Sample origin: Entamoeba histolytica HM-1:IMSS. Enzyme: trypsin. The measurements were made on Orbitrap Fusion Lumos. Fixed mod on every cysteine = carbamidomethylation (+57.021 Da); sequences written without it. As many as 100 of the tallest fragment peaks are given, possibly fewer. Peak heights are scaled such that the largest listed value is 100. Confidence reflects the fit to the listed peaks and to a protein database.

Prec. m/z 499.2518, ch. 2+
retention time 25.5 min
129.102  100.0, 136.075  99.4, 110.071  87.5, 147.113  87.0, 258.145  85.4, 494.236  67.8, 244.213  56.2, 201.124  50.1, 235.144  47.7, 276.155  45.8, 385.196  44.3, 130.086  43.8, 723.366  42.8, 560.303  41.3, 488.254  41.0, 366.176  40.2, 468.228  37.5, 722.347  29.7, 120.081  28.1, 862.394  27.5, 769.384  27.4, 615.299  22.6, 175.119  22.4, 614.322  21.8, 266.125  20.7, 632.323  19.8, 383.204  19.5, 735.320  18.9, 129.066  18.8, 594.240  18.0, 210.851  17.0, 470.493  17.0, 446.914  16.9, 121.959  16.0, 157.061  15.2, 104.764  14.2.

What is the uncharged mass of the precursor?
The expression (m/z − 1.00728) × 2 evaluates to 996.489 Da.

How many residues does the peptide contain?
8 residues long.

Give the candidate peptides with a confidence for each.
#1 DIHQIDEK (99%)

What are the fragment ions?
129.102 y1-H2O+; 110.071 imm H; 147.113 y1+; 258.145 y2-H2O+; 494.236 b4+; 201.124 a2+; 276.155 y2+; 385.196 y6++; 130.086 y1-NH3+; 366.176 b3+; 722.347 b6+; 769.384 y6+; 615.299 y5-NH3+; 266.125 internal HQ; 632.323 y5+